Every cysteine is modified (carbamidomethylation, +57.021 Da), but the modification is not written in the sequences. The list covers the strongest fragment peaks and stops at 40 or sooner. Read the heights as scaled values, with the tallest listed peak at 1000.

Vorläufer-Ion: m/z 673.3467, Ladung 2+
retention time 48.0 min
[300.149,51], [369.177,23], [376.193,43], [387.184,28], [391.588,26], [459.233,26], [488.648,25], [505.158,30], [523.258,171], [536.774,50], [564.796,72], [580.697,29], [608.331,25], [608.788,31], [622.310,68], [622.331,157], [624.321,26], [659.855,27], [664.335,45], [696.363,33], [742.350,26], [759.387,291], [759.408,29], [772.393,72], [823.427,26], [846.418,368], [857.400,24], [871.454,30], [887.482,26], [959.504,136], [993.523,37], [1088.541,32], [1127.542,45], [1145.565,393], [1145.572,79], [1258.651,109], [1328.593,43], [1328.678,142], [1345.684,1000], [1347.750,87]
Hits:
1. SLGELSHVFNSR (prob. 0.99)
Modified residues: none; Molecular formula: C58H92N18O19; Precursor error: +0.2 ppm; Explained intensity: 63%; Cleavages seen: 9 of 11; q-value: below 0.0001; Neutral mass: 1344.679 Da
What each peak is:
[300.149,51] none, [369.177,23] b4-H2O, [376.193,43] y3, [387.184,28] b4, [391.588,26] none, [459.233,26] none, [488.648,25] none, [505.158,30] none, [523.258,171] y4, [536.774,50] none, [564.796,72] none, [580.697,29] none, [608.331,25] none, [608.788,31] none, [622.310,68] none, [622.331,157] y5, [624.321,26] none, [659.855,27] none, [664.335,45] parent-H2O 2+, [696.363,33] none, [742.350,26] none, [759.387,291] y6, [759.408,29] none, [772.393,72] none, [823.427,26] b8, [846.418,368] y7, [857.400,24] none, [871.454,30] none, [887.482,26] none, [959.504,136] y8, [993.523,37] none, [1088.541,32] y9, [1127.542,45] none, [1145.565,393] none, [1145.572,79] y10, [1258.651,109] y11, [1328.593,43] none, [1328.678,142] none, [1345.684,1000] parent, [1347.750,87] none

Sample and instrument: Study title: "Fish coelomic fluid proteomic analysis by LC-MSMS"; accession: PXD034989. Proteins were cut into peptides with trypsin. The spectra were recorded on timsTOF Pro.